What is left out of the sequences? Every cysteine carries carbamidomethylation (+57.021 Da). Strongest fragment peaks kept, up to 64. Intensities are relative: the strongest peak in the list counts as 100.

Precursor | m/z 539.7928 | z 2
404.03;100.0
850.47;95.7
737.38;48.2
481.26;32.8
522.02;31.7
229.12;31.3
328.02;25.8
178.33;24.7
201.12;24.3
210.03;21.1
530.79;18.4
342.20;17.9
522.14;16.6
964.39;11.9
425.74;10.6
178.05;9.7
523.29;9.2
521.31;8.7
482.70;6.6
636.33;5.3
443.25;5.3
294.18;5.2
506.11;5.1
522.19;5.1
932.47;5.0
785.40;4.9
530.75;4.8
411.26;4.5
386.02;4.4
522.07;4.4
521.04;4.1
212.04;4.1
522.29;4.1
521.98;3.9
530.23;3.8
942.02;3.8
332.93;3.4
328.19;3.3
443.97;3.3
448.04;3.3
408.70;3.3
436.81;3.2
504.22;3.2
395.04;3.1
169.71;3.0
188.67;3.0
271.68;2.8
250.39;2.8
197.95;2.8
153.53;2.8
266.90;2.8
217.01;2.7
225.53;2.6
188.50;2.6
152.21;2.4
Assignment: DIITDNLFK
Probability correct: 0.99
PTMs: none; Elemental formula: C49H79N11O16; Mass error: +0.4 ppm; Explained intensity: 41%; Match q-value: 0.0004; Protein: Septation ring formation regulator EzrA (ezrA, P64002); Species: Staphylococcus aureus; Measured neutral mass: 1077.571 Da
Peak annotations:
mz,ion
201.12,a2
229.12,b2
294.18,y2
342.20,b3
425.74,y7++
443.25,b4
521.31,y4
530.79,prec-H2O++
636.33,y5
737.38,y6
785.40,b7
850.47,y7
932.47,b8

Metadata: The biological source of the sample is Staphylococcus aureus. Sample details: strain: USA300 JE2; material: cells; medium: tryptic soy agar with 100 mM MgCl2; time: 24 h growth; extract: streptavidin enrichment of probe-labelled proteins. The peptides come from proteins digested with trypsin. Acquired on LTQ Orbitrap with CID.